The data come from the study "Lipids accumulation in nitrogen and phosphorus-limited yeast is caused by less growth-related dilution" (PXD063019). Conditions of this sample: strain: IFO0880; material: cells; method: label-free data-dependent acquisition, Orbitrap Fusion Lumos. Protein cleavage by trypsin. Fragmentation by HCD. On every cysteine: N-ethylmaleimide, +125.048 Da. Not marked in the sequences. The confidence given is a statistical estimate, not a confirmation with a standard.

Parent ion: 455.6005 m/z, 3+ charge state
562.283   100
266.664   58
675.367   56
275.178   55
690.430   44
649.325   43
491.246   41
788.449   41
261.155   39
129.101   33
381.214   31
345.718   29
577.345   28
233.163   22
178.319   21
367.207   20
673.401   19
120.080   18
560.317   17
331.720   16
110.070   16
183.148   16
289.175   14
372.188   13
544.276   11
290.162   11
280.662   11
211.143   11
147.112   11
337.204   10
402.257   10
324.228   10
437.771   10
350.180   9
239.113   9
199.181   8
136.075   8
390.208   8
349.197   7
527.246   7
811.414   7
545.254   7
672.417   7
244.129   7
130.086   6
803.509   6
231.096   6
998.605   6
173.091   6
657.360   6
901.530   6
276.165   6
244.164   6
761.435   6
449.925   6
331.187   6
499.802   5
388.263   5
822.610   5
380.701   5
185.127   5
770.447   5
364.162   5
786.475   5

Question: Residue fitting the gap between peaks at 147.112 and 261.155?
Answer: Gap 114.043: asparagine (N), residue mass 114.043.

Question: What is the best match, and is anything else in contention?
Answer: KTHPLLIATENK
Certainty: 0.99

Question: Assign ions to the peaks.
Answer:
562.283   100 y5
266.664   58 unknown
675.367   56 y6
275.178   55 unknown
690.430   44 b6
649.325   43 unknown
491.246   41 y4
788.449   41 y7
261.155   39 y2
129.101   33 y1-H2O
381.214   31 unknown
345.718   29 b6++
577.345   28 b5
233.163   22 unknown
178.319   21 unknown
367.207   20 b3
673.401   19 b6-NH3
120.080   18 unknown
560.317   17 b5-NH3
331.720   16 unknown
110.070   16 imm(H)
183.148   16 internal-PL-CO
289.175   14 b5++
372.188   13 y3-H2O
544.276   11 y5-H2O
290.162   11 unknown
280.662   11 b5-NH3++
211.143   11 internal-PL
147.112   11 y1
337.204   10 b6-NH3++
402.257   10 b7++
324.228   10 internal-PLL
437.771   10 b8++
350.180   9 b3-NH3
239.113   9 internal-TH
199.181   8 unknown
136.075   8 unknown
390.208   8 unknown
349.197   7 b3-H2O
527.246   7 unknown
811.414   7 unknown
545.254   7 y5-NH3
672.417   7 b6-H2O
244.129   7 y2-NH3
130.086   6 y1-NH3
803.509   6 b7
231.096   6 internal-TE
998.605   6 unknown
173.091   6 internal-AT
657.360   6 y6-H2O
901.530   6 y8
276.165   6 unknown
244.164   6 unknown
761.435   6 unknown
449.925   6 precursor-NH3+++
331.187   6 unknown
499.802   5 y9++
388.263   5 unknown
822.610   5 unknown
380.701   5 unknown
185.127   5 internal-IA
770.447   5 y7-H2O
364.162   5 unknown
786.475   5 b7-NH3

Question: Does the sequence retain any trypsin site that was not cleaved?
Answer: Yes, 1; the enzyme did not cut after K1.

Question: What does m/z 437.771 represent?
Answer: m/z: 437.771 | Ion: b8++ | Description: the first 8 residues (KTHPLLIA), charge 2+

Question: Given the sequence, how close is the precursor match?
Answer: Theoretical m/z 455.6014; mass error -2.0 ppm.

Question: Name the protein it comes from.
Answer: Heparinase II/III-like C-terminal domain-containing protein (AAT19DRAFT_14453, A0A2T0ABP9, Rhodotorula toruloides), residues 167 to 178 (shared; other genes: 1).